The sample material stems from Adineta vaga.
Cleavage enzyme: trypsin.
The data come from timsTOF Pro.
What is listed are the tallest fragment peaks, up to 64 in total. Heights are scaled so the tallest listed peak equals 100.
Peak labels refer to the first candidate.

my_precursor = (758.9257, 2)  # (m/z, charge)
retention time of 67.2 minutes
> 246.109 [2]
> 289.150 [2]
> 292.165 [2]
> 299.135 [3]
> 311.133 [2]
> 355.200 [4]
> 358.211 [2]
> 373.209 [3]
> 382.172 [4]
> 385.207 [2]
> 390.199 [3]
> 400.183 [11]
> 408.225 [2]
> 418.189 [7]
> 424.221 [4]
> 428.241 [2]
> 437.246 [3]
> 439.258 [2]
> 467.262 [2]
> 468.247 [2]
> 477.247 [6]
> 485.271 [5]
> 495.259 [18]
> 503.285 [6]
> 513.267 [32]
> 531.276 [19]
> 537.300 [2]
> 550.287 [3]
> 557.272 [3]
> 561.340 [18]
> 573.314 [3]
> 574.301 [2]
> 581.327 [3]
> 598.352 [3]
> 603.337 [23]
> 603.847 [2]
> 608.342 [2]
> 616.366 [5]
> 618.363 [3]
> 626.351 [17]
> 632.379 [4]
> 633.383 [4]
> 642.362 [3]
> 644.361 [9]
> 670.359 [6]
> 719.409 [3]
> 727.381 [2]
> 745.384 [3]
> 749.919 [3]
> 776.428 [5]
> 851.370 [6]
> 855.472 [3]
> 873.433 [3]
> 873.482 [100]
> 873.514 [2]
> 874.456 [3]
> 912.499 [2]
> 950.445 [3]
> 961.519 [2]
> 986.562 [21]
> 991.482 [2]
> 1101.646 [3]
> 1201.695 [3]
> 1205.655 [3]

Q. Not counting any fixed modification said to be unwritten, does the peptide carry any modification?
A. No reportable modification.

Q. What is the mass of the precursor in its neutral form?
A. Take the m/z, subtract 1.00728, multiply what remains by 2, and you get 1515.837 Da.

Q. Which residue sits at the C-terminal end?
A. Lysine [K].

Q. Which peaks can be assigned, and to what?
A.
m/z 561.340: y(5)
m/z 632.379: y(6)
m/z 719.409: y(7)
m/z 776.428: y(8)
m/z 873.482: y(9)
m/z 437.246: y(9) 2+
m/z 986.562: y(10)
m/z 246.109: b(3)
m/z 418.189: b(5)
m/z 531.276: b(6)
m/z 644.361: b(7)
m/z 855.472: y(9)-H2O
m/z 428.241: y(9)-H2O 2+
m/z 485.271: y(10)-NH3 2+
m/z 299.135: b(4)-H2O
m/z 400.183: b(5)-H2O
m/z 513.267: b(6)-H2O
m/z 626.351: b(7)-H2O
m/z 390.199: a(5)
m/z 503.285: a(6)
m/z 616.366: a(7)
m/z 749.919: precursor-H2O 2+
m/z 355.200: internal-IPGS
m/z 358.211: internal-PFL
m/z 373.209: internal-SATL
m/z 557.272: internal-PGSAPF

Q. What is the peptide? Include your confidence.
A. SASATLIPGSAPFLGK
Assignment confidence: 99%

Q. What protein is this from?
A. Uncharacterized protein (EDS130_LOCUS11460, A0A815RS00, Adineta ricciae), residues 107 to 122; number of other genes with the same peptide: 8.